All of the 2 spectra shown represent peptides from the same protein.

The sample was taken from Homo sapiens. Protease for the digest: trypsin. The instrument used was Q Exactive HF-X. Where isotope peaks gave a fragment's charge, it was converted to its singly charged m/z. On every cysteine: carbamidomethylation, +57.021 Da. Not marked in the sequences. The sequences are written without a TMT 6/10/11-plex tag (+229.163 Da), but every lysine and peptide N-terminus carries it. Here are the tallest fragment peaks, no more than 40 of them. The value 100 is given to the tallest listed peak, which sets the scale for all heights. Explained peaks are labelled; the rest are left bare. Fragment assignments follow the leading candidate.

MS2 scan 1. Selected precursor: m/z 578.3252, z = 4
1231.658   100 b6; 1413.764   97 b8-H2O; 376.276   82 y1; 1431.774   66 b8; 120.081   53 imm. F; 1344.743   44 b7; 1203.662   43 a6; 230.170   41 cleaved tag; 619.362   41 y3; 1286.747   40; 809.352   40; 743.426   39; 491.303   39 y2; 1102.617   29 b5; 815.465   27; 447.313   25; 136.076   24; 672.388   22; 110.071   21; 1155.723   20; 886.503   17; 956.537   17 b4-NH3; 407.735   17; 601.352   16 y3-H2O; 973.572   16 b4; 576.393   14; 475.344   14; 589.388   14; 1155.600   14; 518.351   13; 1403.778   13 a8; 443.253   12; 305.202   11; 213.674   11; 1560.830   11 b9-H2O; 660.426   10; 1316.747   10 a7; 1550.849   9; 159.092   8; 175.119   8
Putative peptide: EKQEEELSFLQDK
Assignment confidence: 0.99

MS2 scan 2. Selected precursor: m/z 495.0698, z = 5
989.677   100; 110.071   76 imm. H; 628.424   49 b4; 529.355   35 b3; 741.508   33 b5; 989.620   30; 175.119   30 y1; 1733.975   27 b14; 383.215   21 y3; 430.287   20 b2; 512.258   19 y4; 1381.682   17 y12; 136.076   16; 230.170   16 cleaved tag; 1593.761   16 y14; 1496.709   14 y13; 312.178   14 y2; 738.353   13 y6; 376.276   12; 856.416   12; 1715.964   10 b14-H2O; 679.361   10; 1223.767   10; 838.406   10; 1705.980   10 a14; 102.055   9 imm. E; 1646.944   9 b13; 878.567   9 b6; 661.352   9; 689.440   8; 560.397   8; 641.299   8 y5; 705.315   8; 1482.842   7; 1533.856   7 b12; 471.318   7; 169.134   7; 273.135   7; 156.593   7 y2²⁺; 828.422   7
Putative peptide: SIVVIHPDTGRELSPEEAHR
Assignment confidence: 0.99

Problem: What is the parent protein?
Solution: Periplakin (PPL, O60437).